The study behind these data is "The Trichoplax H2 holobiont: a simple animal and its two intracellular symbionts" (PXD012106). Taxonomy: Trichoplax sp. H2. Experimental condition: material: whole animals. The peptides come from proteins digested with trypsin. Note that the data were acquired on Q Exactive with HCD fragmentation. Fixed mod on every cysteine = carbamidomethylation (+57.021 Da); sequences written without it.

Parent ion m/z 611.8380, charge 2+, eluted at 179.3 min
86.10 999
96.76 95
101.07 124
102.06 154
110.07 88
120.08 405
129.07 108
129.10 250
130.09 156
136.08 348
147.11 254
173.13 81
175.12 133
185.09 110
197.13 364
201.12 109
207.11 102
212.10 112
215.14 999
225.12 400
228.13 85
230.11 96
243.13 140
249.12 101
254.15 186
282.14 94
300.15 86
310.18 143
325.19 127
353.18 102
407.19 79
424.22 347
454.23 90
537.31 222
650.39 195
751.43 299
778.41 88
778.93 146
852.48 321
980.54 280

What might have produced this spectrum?
ELGATTLINYK
Assignment confidence: very high, 99%

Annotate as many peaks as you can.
{"86.10": "imm. L/I", "101.07": "internal GA-CO", "102.06": "a(1)", "129.07": "internal GA", "129.10": "y(1)-H2O", "130.09": "y(1)-NH3", "136.08": "imm. Y", "147.11": "y(1)", "212.10": "internal GAT-H2O", "215.14": "a(2)", "225.12": "b(2)-H2O", "228.13": "internal IN", "230.11": "internal GAT", "243.13": "b(2)", "282.14": "b(3)-H2O", "300.15": "b(3)", "310.18": "y(2)", "353.18": "b(4)-H2O", "407.19": "y(3)-NH3", "424.22": "y(3)", "454.23": "b(5)-H2O", "537.31": "y(4)", "650.39": "y(5)", "751.43": "y(6)", "852.48": "y(7)", "980.54": "y(9)"}